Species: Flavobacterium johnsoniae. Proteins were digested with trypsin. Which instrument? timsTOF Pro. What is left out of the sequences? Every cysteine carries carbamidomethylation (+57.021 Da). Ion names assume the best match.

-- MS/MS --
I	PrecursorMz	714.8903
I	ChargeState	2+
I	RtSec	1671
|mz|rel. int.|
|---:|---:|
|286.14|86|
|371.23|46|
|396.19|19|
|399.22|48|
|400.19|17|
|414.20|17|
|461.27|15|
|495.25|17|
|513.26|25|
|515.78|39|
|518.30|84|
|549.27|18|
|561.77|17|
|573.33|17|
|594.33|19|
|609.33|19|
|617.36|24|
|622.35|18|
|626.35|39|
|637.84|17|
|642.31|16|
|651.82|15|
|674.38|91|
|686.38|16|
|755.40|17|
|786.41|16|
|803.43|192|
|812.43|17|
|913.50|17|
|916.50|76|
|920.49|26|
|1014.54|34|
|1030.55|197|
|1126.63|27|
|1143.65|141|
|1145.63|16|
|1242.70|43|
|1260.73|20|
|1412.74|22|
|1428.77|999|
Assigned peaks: 286.14: b3, 371.23: a4, 399.22: b4, 414.20: internal NLEG, 461.27: y4, 495.25: b5-H2O, 513.26: b5, 515.78: y10++, 518.30: y5, 609.33: b6-NH3, 617.36: y6, 626.35: b6, 674.38: y7, 686.38: y13++, 755.40: b7, 786.41: y8-NH3, 803.43: y8, 812.43: b8, 916.50: y9, 1030.55: y10, 1126.63: y11-NH3, 1143.65: y11, 1242.70: y12, 1428.77: precursor
Call: GEVINLEGVGADKK
How sure: very strong
Elemental formula: C61H105N17O22
Monoisotopic mass: 1427.7620 Da
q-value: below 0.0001
Neutral mass: 1427.766 Da
Order taken from the database: A11-K14